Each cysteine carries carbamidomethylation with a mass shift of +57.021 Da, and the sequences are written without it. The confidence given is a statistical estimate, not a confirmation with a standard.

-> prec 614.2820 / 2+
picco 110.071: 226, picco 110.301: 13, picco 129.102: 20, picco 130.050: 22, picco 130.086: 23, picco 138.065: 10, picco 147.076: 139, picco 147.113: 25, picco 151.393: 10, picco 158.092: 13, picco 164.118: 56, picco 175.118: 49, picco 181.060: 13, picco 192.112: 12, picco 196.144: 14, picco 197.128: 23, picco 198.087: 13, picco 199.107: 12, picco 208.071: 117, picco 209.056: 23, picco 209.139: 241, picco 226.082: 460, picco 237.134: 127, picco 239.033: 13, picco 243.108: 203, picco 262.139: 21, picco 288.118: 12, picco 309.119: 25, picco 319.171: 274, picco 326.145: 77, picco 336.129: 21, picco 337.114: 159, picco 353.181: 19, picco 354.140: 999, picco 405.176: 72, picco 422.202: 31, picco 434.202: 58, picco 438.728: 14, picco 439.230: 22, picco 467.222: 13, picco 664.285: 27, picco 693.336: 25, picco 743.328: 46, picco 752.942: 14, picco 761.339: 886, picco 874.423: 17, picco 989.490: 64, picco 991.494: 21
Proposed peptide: (-17.03)-QNQIPTEDGSR
Confidence in the match: 0.99
Runners-up: nothing close
Mods: cyclisation to pyroglutamate on the N-terminus
Theoretical neutral mass: 1226.5527 Da
Share of listed intensity explained: 73%
Bonds covered: 7 of 10
Protein: Actin-histidine N-methyltransferase (SETD3, Q86TU7)
Precursor neutral mass: 1226.549 Da
Residues whose order the peaks leave open: Q1-N2, T6-E7, G9-S10
Marked peaks: 175.118: y1, 319.171: y3, 434.202: y4, 664.285: y6, 761.339: y7, 874.423: y8, 226.082: b2, 354.140: b3, 467.222: b4, 158.092: y1-NH3, 743.328: y7-H2O, 208.071: b2-H2O, 209.056: b2-NH3, 336.129: b3-H2O, 337.114: b3-NH3, 198.087: a2, 326.145: a3, 439.230: a4, 199.107: int(PT), 243.108: int(NQ)

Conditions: Source species: Homo sapiens. Protease used: trypsin. The experiment used HCD for fragmentation.